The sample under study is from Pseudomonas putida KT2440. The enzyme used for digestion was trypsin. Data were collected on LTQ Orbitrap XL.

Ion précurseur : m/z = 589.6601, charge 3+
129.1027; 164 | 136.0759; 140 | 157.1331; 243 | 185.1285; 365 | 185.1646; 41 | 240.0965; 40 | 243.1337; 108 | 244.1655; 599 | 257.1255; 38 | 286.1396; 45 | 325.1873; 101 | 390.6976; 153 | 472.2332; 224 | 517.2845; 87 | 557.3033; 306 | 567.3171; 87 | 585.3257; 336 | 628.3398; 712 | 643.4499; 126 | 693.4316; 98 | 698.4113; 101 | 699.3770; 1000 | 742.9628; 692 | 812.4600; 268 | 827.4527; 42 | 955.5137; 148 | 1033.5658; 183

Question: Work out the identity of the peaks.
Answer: 699.3770 = y7 | 628.3398 = y6 | 244.1655 = y2 | 185.1285 = b2 | 585.3257 = b6 | 557.3033 = y5 | 812.4600 = y8 | 157.1331 = a2 | 129.1027 = y1-H2O | 955.5137 = b9 | 243.1337 = internal LE | 698.4113 = b7 | 567.3171 = b6-H2O | 827.4527 = b8 | 257.1255 = internal AAN

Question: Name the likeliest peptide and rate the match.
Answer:
- LALESALEQLAANAQPK	very strong, 99%

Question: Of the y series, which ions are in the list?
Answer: y2, y5, y6, y7 and y8.

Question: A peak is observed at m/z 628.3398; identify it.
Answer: Peak m/z 628.3398 -> y6: the last 6 residues (ANAQPK), charge 1+.